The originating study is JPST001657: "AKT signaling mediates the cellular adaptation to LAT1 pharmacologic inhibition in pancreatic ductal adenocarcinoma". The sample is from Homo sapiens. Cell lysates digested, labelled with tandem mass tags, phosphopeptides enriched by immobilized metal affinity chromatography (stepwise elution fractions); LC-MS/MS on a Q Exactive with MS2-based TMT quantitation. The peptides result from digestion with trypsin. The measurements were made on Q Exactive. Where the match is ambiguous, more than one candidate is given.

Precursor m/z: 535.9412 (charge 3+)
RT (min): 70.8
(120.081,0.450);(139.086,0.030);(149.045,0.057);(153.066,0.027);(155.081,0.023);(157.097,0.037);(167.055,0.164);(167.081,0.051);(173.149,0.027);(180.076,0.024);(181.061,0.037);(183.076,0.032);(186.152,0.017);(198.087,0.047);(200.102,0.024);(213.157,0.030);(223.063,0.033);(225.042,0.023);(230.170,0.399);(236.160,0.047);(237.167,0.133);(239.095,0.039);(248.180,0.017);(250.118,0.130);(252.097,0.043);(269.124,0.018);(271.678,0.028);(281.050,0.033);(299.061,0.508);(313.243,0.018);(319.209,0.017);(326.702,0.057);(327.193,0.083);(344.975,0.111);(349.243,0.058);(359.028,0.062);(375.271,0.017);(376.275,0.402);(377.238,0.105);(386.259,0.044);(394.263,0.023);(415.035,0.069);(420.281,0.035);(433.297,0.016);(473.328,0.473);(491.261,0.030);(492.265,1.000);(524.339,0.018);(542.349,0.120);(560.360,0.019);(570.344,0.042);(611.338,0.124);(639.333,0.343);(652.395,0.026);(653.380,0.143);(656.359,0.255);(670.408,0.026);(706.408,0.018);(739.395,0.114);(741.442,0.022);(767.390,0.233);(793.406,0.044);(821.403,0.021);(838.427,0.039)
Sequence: [TMT6plex]-FDFQAQS[Phospho]PK[TMT6plex] [99%]
Chemical formula: C65[13C]8H111N14[15N]2O22P
Monoisotopic mass: 1604.8006 Da
Error: +0.8 ppm
Protein match: Vinexin (SORBS3, O60504)
Taxon: Homo sapiens
Precursor neutral mass: 1604.802 Da
Stretches of unproven order: Q6-S7
Annotated peaks:
(120.081,0.450) (F immonium);(139.086,0.030) (none);(149.045,0.057) (none);(153.066,0.027) (none);(155.081,0.023) (none);(157.097,0.037) (none);(167.055,0.164) (none);(167.081,0.051) (none);(173.149,0.027) (none);(180.076,0.024) (none);(181.061,0.037) (none);(183.076,0.032) (none);(186.152,0.017) (none);(198.087,0.047) (none);(200.102,0.024) (int QA);(213.157,0.030) (none);(223.063,0.033) (none);(225.042,0.023) (none);(230.170,0.399) (tag ion);(236.160,0.047) (none);(237.167,0.133) (y2(2+));(239.095,0.039) (none);(248.180,0.017) (none);(250.118,0.130) (none);(252.097,0.043) (none);(269.124,0.018) (none);(271.678,0.028) (y3-98(2+));(281.050,0.033) (none);(299.061,0.508) (none);(313.243,0.018) (none);(319.209,0.017) (none);(326.702,0.057) (none);(327.193,0.083) (none);(344.975,0.111) (none);(349.243,0.058) (a1);(359.028,0.062) (none);(375.271,0.017) (none);(376.275,0.402) (y1);(377.238,0.105) (b1);(386.259,0.044) (none);(394.263,0.023) (none);(415.035,0.069) (none);(420.281,0.035) (none);(433.297,0.016) (none);(473.328,0.473) (y2);(491.261,0.030) (none);(492.265,1.000) (b2);(524.339,0.018) (none);(542.349,0.120) (y3-98);(560.360,0.019) (none);(570.344,0.042) (none);(611.338,0.124) (a3);(639.333,0.343) (b3);(652.395,0.026) (none);(653.380,0.143) (none);(656.359,0.255) (none);(670.408,0.026) (y4-98);(706.408,0.018) (none);(739.395,0.114) (a4);(741.442,0.022) (y5-98);(767.390,0.233) (b4);(793.406,0.044) (none);(821.403,0.021) (b5-17);(838.427,0.039) (b5)